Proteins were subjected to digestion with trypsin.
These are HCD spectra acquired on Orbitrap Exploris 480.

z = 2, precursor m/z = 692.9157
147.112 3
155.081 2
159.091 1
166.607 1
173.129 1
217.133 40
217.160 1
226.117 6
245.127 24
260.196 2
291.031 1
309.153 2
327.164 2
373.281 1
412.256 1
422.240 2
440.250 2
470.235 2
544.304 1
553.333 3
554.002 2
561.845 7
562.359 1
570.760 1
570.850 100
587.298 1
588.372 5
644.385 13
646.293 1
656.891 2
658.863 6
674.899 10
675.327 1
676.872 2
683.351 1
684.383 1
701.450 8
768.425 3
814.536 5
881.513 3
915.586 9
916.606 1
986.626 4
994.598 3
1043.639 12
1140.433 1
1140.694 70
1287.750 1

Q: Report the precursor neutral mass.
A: Using (m/z − 1.00728) × 2, the mass is 1383.817 Da.

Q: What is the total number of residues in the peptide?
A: Length: 13 residues.

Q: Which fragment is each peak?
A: 147.112 = y1, 260.196 = y2, 373.281 = y3, 588.372 = y5, 701.450 = y6, 814.536 = y7, 915.586 = y8, 986.626 = y9, 1043.639 = y10, 1140.694 = y11, 570.850 = y11^2, 1287.750 = y12, 644.385 = y12^2, 245.127 = b2, 470.235 = b5, 561.845 = y11-H2O^2, 217.133 = a2, 155.081 = int(PG), 226.117 = int(PGA), 327.164 = int(PGAT), 440.250 = int(PGATI), 553.333 = int(PGATII)

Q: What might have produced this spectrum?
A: PFPGATIISQLLK
Probability: 99%

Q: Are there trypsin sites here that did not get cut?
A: No, none.

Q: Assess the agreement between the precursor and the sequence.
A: Using the theoretical m/z of 692.9136, one obtains an error of +3.1 ppm.

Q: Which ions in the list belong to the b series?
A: b2 and b5.